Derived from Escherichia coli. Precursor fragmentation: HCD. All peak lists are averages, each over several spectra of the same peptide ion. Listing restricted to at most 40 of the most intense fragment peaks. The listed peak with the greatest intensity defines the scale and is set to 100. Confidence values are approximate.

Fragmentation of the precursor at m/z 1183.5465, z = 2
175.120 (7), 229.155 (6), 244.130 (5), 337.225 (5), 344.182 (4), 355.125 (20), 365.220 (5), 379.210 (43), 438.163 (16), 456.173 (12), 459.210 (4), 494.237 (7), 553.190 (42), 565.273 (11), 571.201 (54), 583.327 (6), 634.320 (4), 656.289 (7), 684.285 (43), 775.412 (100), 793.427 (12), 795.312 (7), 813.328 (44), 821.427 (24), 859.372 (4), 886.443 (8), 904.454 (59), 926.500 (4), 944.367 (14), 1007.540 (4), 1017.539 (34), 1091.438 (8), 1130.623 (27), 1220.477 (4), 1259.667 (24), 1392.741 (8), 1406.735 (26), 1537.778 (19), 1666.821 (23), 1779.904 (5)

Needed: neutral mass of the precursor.
The calculation (m/z − 1.00728) × 2 returns 2365.078 Da.

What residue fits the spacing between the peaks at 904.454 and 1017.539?
The spacing of 113.085 matches leucine or isoleucine (L/I), whose residue mass is 113.084.

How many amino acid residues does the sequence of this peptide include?
20 residues.

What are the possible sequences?
* Q(-17.03)DQTDIEM(+15.99)FELLEPIADGFR (confidence 0.99)

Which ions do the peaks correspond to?
175.120 [y1+], 355.125 [b3+], 379.210 [y3+], 438.163 [b4-H2O+], 456.173 [b4+], 459.210 [int TDIE], 494.237 [y4+], 553.190 [b5-H2O+], 565.273 [y5+], 571.201 [b5+], 656.289 [a6+], 684.285 [b6+], 775.412 [y7+], 795.312 [b7-H2O+], 813.328 [b7+], 886.443 [y8-H2O+], 904.454 [y8+], 1017.539 [y9+], 1130.623 [y10+], 1259.667 [y11+], 1406.735 [y12+]

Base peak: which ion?
m/z 775.412 is due to y7+, that is, the last 7 residues (PIADGFR), charge 1+.

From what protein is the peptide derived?
Catalase-peroxidase (katG, P13029), residues 561 to 580.

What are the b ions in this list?
b3, b4, b5, b6 and b7.

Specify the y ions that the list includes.
y1, y3, y4, y5, y7, y8, y9, y10, y11 and y12.